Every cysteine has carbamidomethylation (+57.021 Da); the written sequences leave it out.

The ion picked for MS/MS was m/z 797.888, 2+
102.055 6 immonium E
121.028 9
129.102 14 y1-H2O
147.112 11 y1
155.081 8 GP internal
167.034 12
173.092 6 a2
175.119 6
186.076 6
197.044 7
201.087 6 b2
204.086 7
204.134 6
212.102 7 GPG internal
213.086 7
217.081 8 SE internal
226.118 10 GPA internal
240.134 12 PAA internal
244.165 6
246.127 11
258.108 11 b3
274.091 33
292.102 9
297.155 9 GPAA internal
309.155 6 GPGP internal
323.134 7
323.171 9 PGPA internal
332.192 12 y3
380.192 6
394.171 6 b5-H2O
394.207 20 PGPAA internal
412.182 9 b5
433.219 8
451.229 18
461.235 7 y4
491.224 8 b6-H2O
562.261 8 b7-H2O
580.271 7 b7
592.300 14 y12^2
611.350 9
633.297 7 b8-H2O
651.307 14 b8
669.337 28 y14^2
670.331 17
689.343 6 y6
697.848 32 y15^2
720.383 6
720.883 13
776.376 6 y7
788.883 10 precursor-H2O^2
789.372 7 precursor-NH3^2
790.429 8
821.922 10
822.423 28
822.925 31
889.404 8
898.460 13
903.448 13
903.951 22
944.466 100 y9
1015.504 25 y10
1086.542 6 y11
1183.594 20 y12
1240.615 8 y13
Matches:
1. AEGPGPAAPASEVEGQK, 99%
Modified residues: none
Formula: C67H107N19O26
Calculated mass: 1593.7635 Da
Bond coverage: 12 of 16
From protein: C-Jun-amino-terminal kinase-interacting protein 3 (MAPK8IP3, Q9UPT6)
Taxon: Homo sapiens
Observed mass: 1593.761 Da
Order not shown by the fragments: A1-E2, P9-A10, E12-V13, G15-Q16

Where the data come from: Derived from Homo sapiens. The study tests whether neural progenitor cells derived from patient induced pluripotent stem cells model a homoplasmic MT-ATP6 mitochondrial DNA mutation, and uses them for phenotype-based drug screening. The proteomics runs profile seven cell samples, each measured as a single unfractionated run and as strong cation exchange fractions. Recorded for this sample: method: strong cation exchange fractionation; extract: strong cation exchange peptide fraction; fraction: SCX fraction 2. The fragmentation method was HCD.